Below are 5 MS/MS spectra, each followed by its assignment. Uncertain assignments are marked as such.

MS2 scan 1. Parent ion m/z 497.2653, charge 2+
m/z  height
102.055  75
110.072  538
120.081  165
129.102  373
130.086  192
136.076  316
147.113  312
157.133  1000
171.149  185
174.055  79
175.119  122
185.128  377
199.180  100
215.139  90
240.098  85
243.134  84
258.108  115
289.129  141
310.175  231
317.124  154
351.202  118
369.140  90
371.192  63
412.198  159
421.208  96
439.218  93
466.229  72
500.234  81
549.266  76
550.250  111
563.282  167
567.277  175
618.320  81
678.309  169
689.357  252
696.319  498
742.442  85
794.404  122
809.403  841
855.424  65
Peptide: ALIQ[Deamidated]QEYK
Estimated confidence: very strong, 99%
Order not shown by the fragments: A1-L2
Marked peaks:
147.113	y1
310.175	y2
439.218	y3
567.277	y4
696.319	y5
809.403	y6
185.128	b2
129.102	y1-H2O
130.086	y1-NH3
421.208	y3-H2O
549.266	y4-H2O
550.250	y4-NH3
678.309	y5-H2O
157.133	a2
215.139	internal IQ[Deamidated]-CO
243.134	internal IQ[Deamidated]
258.108	internal Q[Deamidated]Q
371.192	internal IQ[Deamidated]Q
500.234	internal IQ[Deamidated]QE
102.055	immonium E
136.076	immonium Y

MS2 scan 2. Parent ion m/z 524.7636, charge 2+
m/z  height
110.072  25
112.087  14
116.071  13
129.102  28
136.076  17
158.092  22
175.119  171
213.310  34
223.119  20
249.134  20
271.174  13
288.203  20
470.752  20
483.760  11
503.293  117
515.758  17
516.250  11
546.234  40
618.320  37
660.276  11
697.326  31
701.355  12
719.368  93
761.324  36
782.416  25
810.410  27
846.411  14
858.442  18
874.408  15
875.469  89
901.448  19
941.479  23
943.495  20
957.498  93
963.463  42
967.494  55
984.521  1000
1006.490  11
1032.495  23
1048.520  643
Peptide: [Delta:H(2)C(2)]-M[Oxidation]RTDNTIR
Estimated confidence: strong, 90%
Order not shown by the fragments: none
Marked peaks:
175.119	y1
288.203	y2
503.293	y4
618.320	y5
719.368	y6
875.469	y7
546.234	b4
660.276	b5
761.324	b6
874.408	b7
158.092	y1-NH3
271.174	y2-NH3
701.355	y6-H2O
858.442	y7-NH3
697.326	b6-CH4SO
810.410	b7-CH4SO
846.411	a7
515.758	parent-H2O^2
516.250	parent-NH3^2
1048.520	parent
112.087	immonium R-NH3

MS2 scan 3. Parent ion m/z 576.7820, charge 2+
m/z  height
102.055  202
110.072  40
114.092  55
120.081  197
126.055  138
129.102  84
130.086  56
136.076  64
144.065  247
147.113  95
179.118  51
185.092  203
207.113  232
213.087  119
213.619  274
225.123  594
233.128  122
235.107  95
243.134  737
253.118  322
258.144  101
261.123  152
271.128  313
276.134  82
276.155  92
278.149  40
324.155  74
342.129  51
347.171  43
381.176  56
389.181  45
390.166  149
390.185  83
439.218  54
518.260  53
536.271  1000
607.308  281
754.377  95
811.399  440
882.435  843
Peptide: [Acetyl]-EVAGFAPYEK
Estimated confidence: weak, 45%
Marked peaks:
147.113	y1
276.155	y2
439.218	y3
536.271	y4
607.308	y5
754.377	y6
811.399	y7
882.435	y8
271.128	b2
129.102	y1-H2O
130.086	y1-NH3
258.144	y2-H2O
518.260	y4-H2O
253.118	b2-H2O
324.155	b3-H2O
381.176	b4-H2O
144.065	a1
243.134	a2
233.128	internal PY-CO
261.123	internal PY
276.134	internal AGF
347.171	internal AGFA
390.166	internal PYE
102.055	immonium E
120.081	immonium F
136.076	immonium Y

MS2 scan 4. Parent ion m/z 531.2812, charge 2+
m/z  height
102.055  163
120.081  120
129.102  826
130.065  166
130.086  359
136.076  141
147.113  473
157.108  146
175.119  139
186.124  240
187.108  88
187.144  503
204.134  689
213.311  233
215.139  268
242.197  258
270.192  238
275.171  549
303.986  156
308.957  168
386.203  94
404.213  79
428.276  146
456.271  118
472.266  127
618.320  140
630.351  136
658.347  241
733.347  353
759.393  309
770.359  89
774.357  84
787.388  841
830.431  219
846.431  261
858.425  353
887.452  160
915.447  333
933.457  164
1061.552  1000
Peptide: RIW[Oxidation]WEAGK
Estimated confidence: weak, 40%
Close rivals: RIWW[Oxidation]EAGK [very weak, 35%]
Localization is not certain.
Marked peaks for the first candidate:
147.113	y1
204.134	y2
275.171	y3
404.213	y4
270.192	b2
472.266	b3
658.347	b4
787.388	b5
858.425	b6
915.447	b7
129.102	y1-H2O
130.086	y1-NH3
186.124	y2-H2O
187.108	y2-NH3
386.203	y4-H2O
774.357	y6-H2O
770.359	b5-NH3
242.197	a2
630.351	a4
759.393	a5
830.431	a6
887.452	a7
1061.552	parent
102.055	immonium E

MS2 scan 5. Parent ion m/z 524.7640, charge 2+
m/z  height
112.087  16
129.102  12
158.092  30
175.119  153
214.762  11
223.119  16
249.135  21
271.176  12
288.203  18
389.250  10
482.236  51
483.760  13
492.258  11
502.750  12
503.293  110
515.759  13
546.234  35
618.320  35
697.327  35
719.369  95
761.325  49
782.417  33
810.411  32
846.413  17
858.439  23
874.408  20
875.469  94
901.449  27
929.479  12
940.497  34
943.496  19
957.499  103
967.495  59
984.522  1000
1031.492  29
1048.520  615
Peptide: [Acetyl]-MRTDNTIR
Estimated confidence: strong, 85%
Order not shown by the fragments: none
Marked peaks:
175.119	y1
288.203	y2
389.250	y3
503.293	y4
618.320	y5
719.369	y6
875.469	y7
546.234	b4
761.325	b6
874.408	b7
158.092	y1-NH3
271.176	y2-NH3
858.439	y7-NH3
846.413	a7
515.759	parent-H2O^2
1048.520	parent
112.087	immonium R-NH3

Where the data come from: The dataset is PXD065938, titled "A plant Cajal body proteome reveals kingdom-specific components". Taxonomy: Nicotiana benthamiana. The study isolates plant Cajal bodies from Nicotiana benthamiana leaves by fluorescence-activated nuclei and particle sorting of coilin-GFP-labelled particles and profiles them by label-free proteomics against nuclear input and negative-control samples. TurboID proximity labelling with Cajal body proteins as baits, against free TurboID, complements the isolated proteome. The deposited runs are search-engine peak list partitions, each pooling spectra from all samples of one experiment. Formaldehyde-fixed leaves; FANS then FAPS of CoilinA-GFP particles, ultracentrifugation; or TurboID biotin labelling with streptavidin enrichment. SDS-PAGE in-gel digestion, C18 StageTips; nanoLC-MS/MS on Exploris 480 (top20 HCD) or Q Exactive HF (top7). The peptides come from proteins digested with trypsin. Fragment m/z values are singly charged equivalents where a charge could be assigned, and as recorded otherwise.